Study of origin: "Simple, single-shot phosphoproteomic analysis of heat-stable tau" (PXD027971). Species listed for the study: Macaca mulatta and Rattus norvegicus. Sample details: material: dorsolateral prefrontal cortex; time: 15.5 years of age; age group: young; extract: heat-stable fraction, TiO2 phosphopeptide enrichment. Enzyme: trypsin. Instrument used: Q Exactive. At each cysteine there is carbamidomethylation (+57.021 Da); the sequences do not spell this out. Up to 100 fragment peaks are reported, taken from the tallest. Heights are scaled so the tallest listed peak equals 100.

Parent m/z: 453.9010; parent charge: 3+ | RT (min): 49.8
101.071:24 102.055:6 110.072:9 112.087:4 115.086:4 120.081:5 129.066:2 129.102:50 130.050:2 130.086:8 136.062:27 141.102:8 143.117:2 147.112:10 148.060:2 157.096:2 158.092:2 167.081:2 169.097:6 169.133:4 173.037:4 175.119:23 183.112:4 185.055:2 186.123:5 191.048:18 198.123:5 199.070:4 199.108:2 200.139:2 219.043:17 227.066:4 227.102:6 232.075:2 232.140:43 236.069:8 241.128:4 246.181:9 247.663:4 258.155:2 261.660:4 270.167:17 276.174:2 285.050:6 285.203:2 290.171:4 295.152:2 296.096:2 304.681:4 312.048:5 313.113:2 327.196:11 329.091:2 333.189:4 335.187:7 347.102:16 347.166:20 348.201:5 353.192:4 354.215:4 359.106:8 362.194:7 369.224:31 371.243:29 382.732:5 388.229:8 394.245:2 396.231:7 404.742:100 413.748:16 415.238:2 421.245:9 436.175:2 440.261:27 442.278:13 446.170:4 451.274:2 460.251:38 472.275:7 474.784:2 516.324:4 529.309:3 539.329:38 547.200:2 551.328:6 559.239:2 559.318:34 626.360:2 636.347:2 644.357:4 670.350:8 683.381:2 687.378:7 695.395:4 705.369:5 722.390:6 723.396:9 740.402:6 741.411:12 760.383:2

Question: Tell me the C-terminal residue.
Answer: The residue is arginine (R).

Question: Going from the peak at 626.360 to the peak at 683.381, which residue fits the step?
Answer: Taking the difference yields 57.021, in agreement with glycine (G), residue mass 57.021.

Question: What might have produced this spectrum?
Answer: RKPS(+79.97)AGGSPAPVR
Probability correct: 0.99

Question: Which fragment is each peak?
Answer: {"539.329": "y5", "371.243": "y3", "175.119": "y1", "270.167": "y5²⁺", "442.278": "y4", "421.245": "precursor-H3PO4³⁺", "362.194": "b8-H3PO4²⁺", "722.390": "y8-H2O", "740.402": "y8", "186.123": "y3²⁺", "112.087": "imm. R-NH3", "290.171": "b6-H3PO4²⁺", "354.215": "y3-NH3", "304.681": "y6-H2O²⁺", "261.660": "b5-H3PO4²⁺", "333.189": "y7-H2O²⁺", "683.381": "y7", "158.092": "y1-NH3", "285.203": "b2", "626.360": "y6", "451.274": "b4-H3PO4"}